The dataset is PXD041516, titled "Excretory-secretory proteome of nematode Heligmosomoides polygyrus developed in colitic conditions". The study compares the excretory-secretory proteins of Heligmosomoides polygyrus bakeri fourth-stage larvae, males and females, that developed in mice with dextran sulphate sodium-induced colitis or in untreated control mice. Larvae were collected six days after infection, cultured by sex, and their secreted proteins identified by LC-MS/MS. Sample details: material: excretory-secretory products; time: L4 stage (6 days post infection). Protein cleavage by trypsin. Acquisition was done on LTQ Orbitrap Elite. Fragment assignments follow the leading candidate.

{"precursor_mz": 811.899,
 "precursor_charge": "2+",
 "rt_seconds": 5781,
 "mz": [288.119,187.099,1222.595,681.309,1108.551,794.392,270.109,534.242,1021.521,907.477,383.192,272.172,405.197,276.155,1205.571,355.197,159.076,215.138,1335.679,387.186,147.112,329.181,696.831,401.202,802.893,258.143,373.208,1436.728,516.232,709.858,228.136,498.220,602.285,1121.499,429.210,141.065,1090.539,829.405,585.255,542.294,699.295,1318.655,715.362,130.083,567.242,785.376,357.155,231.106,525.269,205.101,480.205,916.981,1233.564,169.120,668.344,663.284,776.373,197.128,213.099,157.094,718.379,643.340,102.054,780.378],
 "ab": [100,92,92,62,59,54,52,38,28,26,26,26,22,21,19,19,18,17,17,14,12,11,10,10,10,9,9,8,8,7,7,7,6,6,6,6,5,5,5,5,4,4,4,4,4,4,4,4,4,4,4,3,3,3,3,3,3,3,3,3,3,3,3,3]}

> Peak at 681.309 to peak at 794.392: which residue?
The gap equals 113.083 and corresponds to leucine or isoleucine (L/I), which has a residue mass of 113.084.

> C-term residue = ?
Lysine (K).

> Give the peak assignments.
mz,ion
102.054,E immonium
147.112,y1
159.076,a2
197.128,internal TL-18
215.138,internal TL
228.136,internal LN
258.143,y2-18
270.109,b3-18
276.155,y2
288.119,b3
329.181,internal TLN
373.208,a4
383.192,b4-18
387.186,y3-18
401.202,b4
405.197,y3
429.210,internal LNSN
498.220,b5-17
516.232,y4-18
534.242,y4
585.255,b6-17
668.344,y11^2
681.309,y5
699.295,b7-17
709.858,y12-18^2
794.392,y6
802.893,prec-18^2
829.405,b8
907.477,y7
1021.521,y8
1090.539,y9-18
1108.551,y9
1205.571,y10-17
1222.595,y10
1318.655,y11-17
1335.679,y11
1436.728,y12

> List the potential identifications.
GETLNSNLLFEEEK
P(correct): 0.99

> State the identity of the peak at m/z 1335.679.
The identity of the m/z 1335.679 peak is y11: the last 11 residues (LNSNLLFEEEK), charge 1+.